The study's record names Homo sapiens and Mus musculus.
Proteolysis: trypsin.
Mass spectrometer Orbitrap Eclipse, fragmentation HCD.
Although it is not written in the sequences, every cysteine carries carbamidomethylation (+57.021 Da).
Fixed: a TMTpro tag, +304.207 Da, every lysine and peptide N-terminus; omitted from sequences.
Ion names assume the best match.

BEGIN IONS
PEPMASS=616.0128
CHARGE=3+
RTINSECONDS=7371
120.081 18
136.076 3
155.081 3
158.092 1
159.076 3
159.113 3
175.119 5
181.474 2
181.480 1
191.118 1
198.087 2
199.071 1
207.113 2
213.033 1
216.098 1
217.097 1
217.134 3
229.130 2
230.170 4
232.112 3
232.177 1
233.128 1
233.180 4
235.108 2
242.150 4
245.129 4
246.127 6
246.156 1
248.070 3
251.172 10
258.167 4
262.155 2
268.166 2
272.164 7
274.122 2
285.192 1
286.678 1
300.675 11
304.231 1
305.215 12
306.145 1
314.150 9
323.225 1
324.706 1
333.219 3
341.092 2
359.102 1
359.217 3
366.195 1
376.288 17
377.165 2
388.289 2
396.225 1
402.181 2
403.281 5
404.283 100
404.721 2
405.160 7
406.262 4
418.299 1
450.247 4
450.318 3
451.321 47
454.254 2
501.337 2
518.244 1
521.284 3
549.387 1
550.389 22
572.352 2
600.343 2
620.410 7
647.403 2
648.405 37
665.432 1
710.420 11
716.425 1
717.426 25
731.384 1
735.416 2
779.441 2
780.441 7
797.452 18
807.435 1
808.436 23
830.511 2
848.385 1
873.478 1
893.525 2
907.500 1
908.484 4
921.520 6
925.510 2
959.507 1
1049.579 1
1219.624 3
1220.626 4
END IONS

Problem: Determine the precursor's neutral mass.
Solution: 1845.017 Da; that is (m/z − 1.00728) times 3.

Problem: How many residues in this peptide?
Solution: 10 residues in total.

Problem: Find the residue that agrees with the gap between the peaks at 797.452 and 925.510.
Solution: The two peaks differ by 128.058; this matches glutamine (Q), residue mass 128.059.

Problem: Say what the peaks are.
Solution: [(451.321, "y1 +K"), (550.389, "y2 +V"), (710.420, "y3 +C"), (797.452, "y4 +S"), (925.510, "y5 +Q"), (404.283, "b1 +V"), (501.337, "b2 +P"), (648.405, "b3 +F"), (808.436, "b4 +C"), (921.520, "b5 +L"), (1049.579, "b6 +Q"), (779.441, "y4-H2O"), (907.500, "y5-H2O"), (908.484, "y5-NH3"), (454.254, "y5-H2O 2+"), (376.288, "a1"), (620.410, "a3"), (780.441, "a4"), (893.525, "a5"), (198.087, "int. QS-H2O"), (216.098, "int. QS"), (217.134, "int. PF-CO"), (242.150, "int. LQ"), (245.129, "int. PF"), (246.127, "int. CL-CO"), (248.070, "int. SC"), (274.122, "int. CL"), (402.181, "int. CLQ"), (405.160, "int. PFC"), (518.244, "int. PFCL"), (120.081, "F immonium"), (305.215, "tag ion")]

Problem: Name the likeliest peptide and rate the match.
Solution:
1) VPFCLQSCVK | 99%

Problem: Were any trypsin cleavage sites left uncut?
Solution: The peptide contains none.

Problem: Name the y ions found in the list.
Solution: y1, y2, y3, y4 and y5.

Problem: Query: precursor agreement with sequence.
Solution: Using the theoretical m/z of 616.0119, one obtains an error of +1.5 ppm.